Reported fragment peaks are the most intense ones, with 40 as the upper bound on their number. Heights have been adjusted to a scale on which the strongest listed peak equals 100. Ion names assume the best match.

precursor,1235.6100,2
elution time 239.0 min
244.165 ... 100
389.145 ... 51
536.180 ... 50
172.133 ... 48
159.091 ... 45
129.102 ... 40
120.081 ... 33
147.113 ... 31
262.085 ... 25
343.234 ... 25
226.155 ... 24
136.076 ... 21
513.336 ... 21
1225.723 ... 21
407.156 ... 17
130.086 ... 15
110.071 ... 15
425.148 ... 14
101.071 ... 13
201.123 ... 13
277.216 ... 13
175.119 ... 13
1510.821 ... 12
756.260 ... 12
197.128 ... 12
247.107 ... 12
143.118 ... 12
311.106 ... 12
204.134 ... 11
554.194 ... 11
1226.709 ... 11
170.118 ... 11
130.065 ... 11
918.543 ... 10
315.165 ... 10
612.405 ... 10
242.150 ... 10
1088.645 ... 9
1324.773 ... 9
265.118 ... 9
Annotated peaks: 147.11: y1, 244.17: y2, 343.23: y3, 513.34: y5, 612.41: y6, 1225.72: y12, 1324.77: y13, 407.16: b3, 554.19: b4, 129.10: y1-H2O, 130.09: y1-NH3, 226.16: y2-H2O, 389.15: b3-H2O, 536.18: b4-H2O, 756.26: b6-H2O, 265.12: a2, 197.13: internal-VP, 201.12: internal-SL, 262.09: internal-NM[Oxidation], 311.11: internal-M[Oxidation]Y, 315.17: internal-LNS, 425.15: internal-YNM[Oxidation], 136.08: immonium Y, 159.09: immonium W
Peptide call: EYNM[Oxidation]YGWWVGELNSLVGIVPK
Reliability: high, 90%
Other contenders: none in contention
Chemical formula: C116H168N26O32S
Precursor error: +0.6 ppm
Explained intensity: 71%
Bonds covered: 9 of 20
Precursor neutral mass: 2469.205 Da

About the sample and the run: The sample derives from Homo sapiens. Proteins were proteolysed with trypsin. For these spectra the fragmentation method was HCD.